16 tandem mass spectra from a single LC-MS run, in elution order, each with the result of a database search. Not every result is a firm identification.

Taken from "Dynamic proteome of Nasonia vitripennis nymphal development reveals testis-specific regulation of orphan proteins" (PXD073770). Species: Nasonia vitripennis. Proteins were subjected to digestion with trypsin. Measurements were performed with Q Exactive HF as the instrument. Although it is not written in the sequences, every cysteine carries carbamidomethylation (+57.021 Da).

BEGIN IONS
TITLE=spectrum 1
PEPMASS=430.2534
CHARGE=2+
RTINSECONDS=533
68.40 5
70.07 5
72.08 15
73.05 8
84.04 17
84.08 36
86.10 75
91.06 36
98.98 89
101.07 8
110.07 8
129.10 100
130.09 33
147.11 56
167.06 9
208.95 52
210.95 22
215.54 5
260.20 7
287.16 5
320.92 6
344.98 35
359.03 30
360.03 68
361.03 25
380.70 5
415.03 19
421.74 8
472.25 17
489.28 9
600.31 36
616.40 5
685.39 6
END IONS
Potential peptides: {"RVSEQIK": "tentative"}
Interpreted peaks: {"imm(V)": 72.08, "imm(E-H2O)": 84.04, "imm(K-NH3)": 84.08, "imm(L/I)": 86.10, "imm(Q)": 101.07, "y1-H2O": 129.10, "y1-NH3": 130.09, "y1": 147.11, "y2": 260.20, "precursor-NH3++": 421.74, "b4": 472.25, "b5": 600.31, "y6-H2O": 685.39}

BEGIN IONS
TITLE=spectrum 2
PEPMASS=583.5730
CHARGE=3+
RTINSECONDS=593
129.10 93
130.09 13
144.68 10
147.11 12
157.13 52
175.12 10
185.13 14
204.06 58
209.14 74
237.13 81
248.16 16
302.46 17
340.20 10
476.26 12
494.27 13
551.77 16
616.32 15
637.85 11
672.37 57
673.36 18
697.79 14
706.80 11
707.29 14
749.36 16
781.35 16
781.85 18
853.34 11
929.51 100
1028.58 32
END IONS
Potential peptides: not identified

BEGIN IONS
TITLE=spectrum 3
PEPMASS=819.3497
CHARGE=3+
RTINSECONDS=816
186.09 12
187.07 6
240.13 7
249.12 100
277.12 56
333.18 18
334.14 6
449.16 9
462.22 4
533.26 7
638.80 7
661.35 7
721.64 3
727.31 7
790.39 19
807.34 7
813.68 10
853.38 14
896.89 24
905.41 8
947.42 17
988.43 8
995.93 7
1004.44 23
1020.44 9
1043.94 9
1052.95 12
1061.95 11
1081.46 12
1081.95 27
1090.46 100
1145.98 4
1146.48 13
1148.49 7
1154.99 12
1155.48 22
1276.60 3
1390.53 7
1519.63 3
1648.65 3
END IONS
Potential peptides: unassigned

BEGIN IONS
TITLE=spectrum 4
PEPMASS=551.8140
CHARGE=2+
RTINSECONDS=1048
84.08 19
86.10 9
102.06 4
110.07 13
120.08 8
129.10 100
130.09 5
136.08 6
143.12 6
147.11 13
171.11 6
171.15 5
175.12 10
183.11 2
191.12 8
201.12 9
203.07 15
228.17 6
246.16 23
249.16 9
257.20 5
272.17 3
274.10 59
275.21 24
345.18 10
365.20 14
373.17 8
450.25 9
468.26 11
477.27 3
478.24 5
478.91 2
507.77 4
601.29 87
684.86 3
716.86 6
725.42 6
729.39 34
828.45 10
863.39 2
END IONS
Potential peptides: no confident match

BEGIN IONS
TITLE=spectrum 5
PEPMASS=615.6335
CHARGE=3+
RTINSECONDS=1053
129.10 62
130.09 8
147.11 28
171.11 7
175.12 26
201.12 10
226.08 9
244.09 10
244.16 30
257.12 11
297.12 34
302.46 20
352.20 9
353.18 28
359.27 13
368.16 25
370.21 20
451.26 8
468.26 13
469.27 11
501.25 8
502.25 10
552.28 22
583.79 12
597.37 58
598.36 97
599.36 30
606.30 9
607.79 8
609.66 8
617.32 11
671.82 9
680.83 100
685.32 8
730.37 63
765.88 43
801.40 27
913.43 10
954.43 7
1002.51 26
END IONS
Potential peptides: {"ENAAVEGSSGVREGAQQR": "good"}
Modified residues: none
Bonds covered: 5 of 17
Interpreted peaks: {"y1": 175.12, "b2-H2O": 226.08, "b2": 244.09, "int(NAA)": 257.12, "b3-H2O": 297.12, "b4-H2O": 368.16, "y12-NH3++": 607.79, "y13-H2O++": 671.82, "y13++": 680.83, "y14++": 730.37, "y15++": 765.88, "y16++": 801.40}

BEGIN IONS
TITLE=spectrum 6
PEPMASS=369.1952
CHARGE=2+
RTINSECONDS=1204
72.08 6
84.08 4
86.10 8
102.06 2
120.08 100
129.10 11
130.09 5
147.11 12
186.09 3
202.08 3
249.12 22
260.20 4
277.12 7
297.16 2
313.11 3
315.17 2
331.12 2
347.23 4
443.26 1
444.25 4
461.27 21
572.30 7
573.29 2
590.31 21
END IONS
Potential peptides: {"FETAAAK": "tentative"}
Interpreted peaks: {"imm(K-NH3)": 84.08, "imm(E)": 102.06, "imm(F)": 120.08, "y1-H2O": 129.10, "y1-NH3": 130.09, "y1": 147.11, "a2": 249.12, "b2": 277.12, "int(TAAA)": 315.17, "y5-H2O": 443.26, "y5-NH3": 444.25, "y5": 461.27, "y6-H2O": 572.30, "y6-NH3": 573.29, "y6": 590.31}

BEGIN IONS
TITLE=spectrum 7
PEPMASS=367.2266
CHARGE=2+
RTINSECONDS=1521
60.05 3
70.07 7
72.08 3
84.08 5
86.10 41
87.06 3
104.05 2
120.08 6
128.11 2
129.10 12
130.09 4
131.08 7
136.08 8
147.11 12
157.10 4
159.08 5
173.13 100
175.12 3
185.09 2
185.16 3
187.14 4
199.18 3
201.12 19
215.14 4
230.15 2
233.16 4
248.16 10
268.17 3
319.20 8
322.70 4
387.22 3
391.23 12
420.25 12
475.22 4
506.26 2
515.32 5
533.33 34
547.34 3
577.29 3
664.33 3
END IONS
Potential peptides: {"SILTATK": "good"}
Modified residues: none
Bonds covered: 5 of 6
Interpreted peaks: {"a1": 60.05, "imm(K-NH3)": 84.08, "imm(L/I)": 86.10, "y1-H2O": 129.10, "y1-NH3": 130.09, "y1": 147.11, "a2": 173.13, "int(LT-CO)": 187.14, "b2": 201.12, "int(LT)": 215.14, "y2-H2O": 230.15, "y2": 248.16, "y3": 319.20, "int(LTAT)": 387.22, "y4": 420.25, "y5-H2O": 515.32, "y5": 533.33}

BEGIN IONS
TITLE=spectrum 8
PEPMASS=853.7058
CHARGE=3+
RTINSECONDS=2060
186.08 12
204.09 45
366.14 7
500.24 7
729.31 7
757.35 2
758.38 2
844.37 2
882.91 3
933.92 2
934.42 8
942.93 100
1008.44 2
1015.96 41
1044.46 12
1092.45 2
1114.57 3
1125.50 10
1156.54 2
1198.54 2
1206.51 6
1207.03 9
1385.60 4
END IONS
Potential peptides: unknown

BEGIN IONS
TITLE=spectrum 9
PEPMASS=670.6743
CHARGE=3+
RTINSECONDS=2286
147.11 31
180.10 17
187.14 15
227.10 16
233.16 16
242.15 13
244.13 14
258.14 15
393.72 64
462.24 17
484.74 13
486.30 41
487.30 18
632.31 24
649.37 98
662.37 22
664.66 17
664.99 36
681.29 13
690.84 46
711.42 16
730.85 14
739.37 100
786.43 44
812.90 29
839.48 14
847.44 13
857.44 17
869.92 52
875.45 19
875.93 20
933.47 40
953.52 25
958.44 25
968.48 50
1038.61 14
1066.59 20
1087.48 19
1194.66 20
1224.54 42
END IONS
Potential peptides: {"STLQTVPESVPADHVTNSK": "tentative"}
Interpreted peaks: {"y1": 147.11, "y9++": 484.74, "y13++": 690.84, "y9": 968.48}

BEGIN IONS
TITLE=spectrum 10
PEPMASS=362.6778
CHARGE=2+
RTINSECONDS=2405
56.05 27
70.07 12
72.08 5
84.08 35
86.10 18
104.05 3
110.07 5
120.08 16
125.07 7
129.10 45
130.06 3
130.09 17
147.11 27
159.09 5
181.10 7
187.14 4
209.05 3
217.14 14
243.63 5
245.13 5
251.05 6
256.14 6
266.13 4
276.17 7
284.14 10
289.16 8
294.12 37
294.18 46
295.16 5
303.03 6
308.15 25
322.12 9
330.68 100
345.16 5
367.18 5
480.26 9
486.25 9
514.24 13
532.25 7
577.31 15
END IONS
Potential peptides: unknown

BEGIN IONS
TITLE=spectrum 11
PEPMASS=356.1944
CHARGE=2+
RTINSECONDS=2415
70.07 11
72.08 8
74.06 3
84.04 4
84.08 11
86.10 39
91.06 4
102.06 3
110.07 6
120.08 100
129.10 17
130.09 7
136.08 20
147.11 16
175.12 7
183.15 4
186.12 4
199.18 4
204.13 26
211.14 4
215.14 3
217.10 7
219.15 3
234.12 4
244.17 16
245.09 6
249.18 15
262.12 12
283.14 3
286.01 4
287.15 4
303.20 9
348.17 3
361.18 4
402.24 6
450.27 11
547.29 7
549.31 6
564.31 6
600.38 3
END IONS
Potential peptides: unidentified

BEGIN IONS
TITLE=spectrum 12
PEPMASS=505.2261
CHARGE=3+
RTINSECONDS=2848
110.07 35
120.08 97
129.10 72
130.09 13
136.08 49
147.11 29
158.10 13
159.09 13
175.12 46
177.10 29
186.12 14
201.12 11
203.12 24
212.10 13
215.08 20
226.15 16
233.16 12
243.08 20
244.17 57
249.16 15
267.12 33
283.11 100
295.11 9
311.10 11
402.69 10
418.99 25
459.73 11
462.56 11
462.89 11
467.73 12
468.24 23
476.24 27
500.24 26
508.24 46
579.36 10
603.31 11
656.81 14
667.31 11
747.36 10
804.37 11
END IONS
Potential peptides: no peptide assigned

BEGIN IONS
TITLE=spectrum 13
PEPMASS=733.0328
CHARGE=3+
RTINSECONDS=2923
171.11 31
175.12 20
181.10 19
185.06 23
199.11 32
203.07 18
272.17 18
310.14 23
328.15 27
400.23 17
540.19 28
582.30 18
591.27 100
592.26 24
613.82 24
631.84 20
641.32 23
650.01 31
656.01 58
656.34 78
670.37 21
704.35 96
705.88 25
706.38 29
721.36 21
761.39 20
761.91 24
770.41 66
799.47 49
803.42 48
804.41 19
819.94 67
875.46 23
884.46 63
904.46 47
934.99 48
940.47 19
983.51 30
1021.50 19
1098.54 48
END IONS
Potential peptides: unassigned

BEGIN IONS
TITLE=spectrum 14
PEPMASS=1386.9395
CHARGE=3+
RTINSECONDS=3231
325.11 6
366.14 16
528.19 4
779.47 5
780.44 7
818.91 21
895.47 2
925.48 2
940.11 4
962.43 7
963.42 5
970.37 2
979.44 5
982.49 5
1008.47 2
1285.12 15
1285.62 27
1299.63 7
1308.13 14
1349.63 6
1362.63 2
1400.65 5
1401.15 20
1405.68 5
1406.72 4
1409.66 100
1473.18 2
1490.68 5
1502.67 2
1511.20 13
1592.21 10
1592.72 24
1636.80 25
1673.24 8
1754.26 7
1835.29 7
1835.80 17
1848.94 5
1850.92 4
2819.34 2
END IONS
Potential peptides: no reliable match

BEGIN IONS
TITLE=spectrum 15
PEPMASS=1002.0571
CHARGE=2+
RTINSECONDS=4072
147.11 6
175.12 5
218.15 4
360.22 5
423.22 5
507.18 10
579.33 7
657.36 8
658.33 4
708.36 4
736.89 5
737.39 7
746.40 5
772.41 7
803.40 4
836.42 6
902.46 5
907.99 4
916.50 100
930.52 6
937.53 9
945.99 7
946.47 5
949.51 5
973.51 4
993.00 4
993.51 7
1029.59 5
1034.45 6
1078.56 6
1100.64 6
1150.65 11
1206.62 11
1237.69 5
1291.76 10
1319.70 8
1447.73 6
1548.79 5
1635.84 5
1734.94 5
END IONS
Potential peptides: not identified

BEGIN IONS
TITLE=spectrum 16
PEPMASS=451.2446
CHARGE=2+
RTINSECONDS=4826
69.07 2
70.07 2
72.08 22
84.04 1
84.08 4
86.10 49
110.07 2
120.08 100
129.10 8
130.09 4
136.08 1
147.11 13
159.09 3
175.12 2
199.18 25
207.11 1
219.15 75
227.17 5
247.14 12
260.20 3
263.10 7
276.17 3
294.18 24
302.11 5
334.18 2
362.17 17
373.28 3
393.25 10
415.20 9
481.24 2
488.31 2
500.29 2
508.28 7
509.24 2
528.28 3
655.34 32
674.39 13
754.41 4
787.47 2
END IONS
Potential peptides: {"FVFDVFK": "good"}
Modified residues: none
Bonds covered: 6 of 6
Interpreted peaks: {"imm(V)": 72.08, "imm(K-NH3)": 84.08, "imm(F)": 120.08, "y1-H2O": 129.10, "y1-NH3": 130.09, "y1": 147.11, "a2": 219.15, "b2": 247.14, "int(FD)": 263.10, "y2-H2O": 276.17, "y2": 294.18, "int(VFD)": 362.17, "y3": 393.25, "a4": 481.24, "y4": 508.28, "b4": 509.24, "y5": 655.34, "y6": 754.41}
Probable second peptide in the scan: IIWDLIK, 2+, precursor 450.78. Ions: b2 227.17, y2 260.20, y3 373.28, y4 488.31, b4 528.28, y5 674.39, y6 787.47